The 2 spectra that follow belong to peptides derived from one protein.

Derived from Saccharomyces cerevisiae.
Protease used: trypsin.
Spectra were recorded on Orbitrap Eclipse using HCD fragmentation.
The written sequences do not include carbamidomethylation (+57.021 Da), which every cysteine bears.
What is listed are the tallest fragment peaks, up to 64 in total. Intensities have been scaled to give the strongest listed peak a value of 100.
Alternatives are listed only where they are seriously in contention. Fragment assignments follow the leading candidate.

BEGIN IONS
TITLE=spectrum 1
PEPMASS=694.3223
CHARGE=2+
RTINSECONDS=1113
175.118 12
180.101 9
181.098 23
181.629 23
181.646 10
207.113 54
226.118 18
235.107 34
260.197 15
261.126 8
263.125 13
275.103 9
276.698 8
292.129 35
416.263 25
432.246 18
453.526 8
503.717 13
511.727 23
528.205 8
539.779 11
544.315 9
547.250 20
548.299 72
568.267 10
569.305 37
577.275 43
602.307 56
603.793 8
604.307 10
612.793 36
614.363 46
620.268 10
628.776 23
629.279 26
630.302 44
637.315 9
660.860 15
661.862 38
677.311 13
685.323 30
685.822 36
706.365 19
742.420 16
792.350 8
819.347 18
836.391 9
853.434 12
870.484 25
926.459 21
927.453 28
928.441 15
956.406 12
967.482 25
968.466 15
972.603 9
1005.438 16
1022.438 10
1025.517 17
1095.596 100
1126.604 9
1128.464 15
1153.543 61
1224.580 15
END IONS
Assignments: a2 = 207.113, b2 = 235.107, y2 = 260.197, b3 = 292.129, y4 = 432.246, y10-H2O++ = 568.267, y5 = 569.305, y10++ = 577.275, y11-H2O++ = 603.793, y11++ = 612.793, b11-NH3++ = 620.268, b11++ = 628.776, b11++ isotope = 629.279, parent-H2O++ = 685.323, parent-NH3++ = 685.822, y6 = 706.365, b7 = 819.347, y7 = 853.434, b8 = 956.406, y8 = 967.482, b10 = 1128.464, y10 = 1153.543, y11 = 1224.580
Possible peptides:
#1 YAGENFHHGDKL	0.99

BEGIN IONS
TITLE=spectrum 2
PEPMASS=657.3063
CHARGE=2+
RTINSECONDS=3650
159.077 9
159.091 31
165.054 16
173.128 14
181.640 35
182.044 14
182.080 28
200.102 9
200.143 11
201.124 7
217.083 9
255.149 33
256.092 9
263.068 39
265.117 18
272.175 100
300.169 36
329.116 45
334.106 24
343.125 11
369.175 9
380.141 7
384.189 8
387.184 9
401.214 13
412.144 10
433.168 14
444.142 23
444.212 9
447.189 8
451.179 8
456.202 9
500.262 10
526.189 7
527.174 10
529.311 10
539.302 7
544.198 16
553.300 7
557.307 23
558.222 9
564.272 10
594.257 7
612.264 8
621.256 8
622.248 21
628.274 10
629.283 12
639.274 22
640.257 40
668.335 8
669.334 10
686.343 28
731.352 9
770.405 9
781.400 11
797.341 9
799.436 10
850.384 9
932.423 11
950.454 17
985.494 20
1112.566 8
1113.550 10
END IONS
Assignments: Imm-W = 159.091, y1 = 182.080, y2-CH4SO = 265.117, a2 = 272.175, b2 = 300.169, y2 = 329.116, int ADM[+15.9949] = 334.106, y3-CH4SO = 380.141, int TGVE = 387.184, b3 = 401.214, y3 = 444.142, int LADM[+15.9949] = 447.189, y4-CH4SO = 451.179, a5 = 529.311, b5-H2O = 539.302, b5 = 557.307, b6-H2O = 668.335, b6 = 686.343, b7 = 799.436, b9 = 985.494
Possible peptides:
#1 WLTGVELADM[+15.9949]Y	0.99

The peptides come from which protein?
Enolase 2 (ENO2, P00925).

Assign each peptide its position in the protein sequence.
WLTGVELADMY (273-283), YAGENFHHGDKL (426-437).

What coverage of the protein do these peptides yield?
Coverage by residue: 23 of 437 (5%).